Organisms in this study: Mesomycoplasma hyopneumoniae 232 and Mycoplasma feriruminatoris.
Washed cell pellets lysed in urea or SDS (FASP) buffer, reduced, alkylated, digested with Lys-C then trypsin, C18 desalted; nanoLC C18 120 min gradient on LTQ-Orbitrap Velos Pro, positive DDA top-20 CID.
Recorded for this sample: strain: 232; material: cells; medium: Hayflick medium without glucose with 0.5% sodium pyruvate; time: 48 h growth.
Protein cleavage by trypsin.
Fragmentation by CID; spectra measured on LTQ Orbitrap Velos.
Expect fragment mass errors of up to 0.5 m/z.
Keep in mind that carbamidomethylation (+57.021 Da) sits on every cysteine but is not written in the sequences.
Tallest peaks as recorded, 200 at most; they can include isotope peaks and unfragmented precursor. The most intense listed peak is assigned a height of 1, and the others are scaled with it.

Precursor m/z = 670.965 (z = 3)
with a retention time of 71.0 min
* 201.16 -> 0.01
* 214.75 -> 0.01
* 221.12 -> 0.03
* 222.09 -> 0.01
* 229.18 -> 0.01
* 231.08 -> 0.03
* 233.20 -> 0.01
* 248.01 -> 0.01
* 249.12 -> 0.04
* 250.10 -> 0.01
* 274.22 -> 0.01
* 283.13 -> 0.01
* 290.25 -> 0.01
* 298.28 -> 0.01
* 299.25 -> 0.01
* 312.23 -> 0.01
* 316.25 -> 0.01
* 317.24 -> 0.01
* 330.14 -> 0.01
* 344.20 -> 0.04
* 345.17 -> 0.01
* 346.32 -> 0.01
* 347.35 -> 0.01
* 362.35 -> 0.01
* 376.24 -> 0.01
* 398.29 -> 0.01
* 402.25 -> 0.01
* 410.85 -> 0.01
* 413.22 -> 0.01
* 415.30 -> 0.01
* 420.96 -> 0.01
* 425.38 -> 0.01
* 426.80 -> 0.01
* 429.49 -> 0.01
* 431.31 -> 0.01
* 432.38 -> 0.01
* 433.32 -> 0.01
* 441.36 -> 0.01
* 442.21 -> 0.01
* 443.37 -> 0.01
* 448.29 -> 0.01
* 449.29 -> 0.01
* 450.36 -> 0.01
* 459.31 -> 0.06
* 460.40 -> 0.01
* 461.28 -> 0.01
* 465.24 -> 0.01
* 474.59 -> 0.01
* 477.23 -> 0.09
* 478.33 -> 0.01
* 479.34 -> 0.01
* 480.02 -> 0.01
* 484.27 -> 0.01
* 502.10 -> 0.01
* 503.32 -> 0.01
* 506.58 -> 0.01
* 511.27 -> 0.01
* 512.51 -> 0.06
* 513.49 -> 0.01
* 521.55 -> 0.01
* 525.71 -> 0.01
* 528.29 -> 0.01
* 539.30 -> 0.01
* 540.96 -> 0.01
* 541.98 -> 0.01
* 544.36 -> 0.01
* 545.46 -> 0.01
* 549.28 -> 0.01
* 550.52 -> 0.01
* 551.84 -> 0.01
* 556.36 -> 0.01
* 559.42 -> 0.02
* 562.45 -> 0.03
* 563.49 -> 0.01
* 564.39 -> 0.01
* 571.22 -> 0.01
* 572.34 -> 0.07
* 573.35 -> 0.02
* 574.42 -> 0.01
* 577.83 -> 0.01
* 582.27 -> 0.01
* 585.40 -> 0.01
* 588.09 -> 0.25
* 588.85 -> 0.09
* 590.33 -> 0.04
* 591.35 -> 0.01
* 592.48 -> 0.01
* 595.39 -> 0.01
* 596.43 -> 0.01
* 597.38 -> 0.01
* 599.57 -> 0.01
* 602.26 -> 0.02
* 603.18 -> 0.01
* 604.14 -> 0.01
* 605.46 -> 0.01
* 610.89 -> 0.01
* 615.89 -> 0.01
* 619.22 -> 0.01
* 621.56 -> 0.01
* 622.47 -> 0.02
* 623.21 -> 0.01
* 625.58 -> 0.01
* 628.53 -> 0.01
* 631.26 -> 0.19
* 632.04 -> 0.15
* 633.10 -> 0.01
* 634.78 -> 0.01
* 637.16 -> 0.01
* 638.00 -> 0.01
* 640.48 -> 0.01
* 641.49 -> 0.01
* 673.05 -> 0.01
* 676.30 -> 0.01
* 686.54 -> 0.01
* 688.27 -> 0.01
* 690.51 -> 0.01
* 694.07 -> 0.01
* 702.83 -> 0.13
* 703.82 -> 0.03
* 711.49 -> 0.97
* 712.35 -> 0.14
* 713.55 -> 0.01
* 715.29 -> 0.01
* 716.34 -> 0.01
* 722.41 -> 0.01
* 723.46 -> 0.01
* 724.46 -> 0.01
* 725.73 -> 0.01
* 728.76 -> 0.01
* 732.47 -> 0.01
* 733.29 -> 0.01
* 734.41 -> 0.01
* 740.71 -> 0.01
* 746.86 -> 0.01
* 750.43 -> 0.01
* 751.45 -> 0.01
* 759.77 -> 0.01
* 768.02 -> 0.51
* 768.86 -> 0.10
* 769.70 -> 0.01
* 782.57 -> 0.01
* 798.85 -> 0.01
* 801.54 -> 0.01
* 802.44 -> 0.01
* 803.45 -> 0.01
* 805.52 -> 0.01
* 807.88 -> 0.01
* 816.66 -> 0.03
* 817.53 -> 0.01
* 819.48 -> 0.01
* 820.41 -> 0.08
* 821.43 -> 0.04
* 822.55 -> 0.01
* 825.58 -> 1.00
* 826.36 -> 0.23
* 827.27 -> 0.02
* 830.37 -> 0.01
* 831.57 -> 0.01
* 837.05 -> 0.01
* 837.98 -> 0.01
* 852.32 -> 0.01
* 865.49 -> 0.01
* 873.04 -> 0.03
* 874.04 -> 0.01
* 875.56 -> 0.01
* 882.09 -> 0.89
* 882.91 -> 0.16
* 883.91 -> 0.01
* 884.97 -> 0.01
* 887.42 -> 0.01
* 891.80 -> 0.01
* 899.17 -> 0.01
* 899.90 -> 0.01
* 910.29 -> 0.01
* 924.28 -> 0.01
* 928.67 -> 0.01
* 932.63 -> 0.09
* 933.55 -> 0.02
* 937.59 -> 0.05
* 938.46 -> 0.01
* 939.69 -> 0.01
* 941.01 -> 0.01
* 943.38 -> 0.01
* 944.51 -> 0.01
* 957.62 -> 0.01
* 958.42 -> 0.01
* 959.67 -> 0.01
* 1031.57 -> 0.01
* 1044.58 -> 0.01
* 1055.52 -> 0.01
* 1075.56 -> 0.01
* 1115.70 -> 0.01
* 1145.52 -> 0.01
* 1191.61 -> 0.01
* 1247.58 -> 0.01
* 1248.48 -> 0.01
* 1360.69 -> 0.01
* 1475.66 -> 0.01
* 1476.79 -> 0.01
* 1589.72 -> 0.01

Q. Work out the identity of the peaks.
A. 820.41 y7, 559.42 y9(2+) +CH, 588.09 y10(2+) +G, 631.26 y11(2+) +S, 711.49 y12(2+) +C, 768.02 y13(2+) +I, 512.51 y13(3+), 825.58 y14(2+) +D, 882.09 y15(2+) +I, 932.63 y16(2+) +T, 249.12 b2 +FT, 477.23 b4 +ID, 590.33 b5 +I, 622.47 y11-H2O(2+), 873.04 y15-H2O(2+), 231.08 b2-H2O, 344.20 b3-H2O, 459.31 b4-H2O, 572.34 b5-H2O, 221.12 a2, 562.45 a5, 460.40 b4-H2O+i, 478.33 b4+i, 573.35 b5-H2O+i, 591.35 b5+i, 821.43 y7+i

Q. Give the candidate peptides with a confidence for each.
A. FTIDICSGCHPQFTGDR
Est. probability: 99%

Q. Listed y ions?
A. y7, y9, y10, y11, y12, y13, y14, y15 and y16.

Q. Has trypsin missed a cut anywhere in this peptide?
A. It has none.

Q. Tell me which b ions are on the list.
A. b2, b4 and b5.

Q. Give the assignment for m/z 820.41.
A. m/z: 820.41 | Ion: y7 | Description: the last 7 residues (PQFTGDR), charge 1+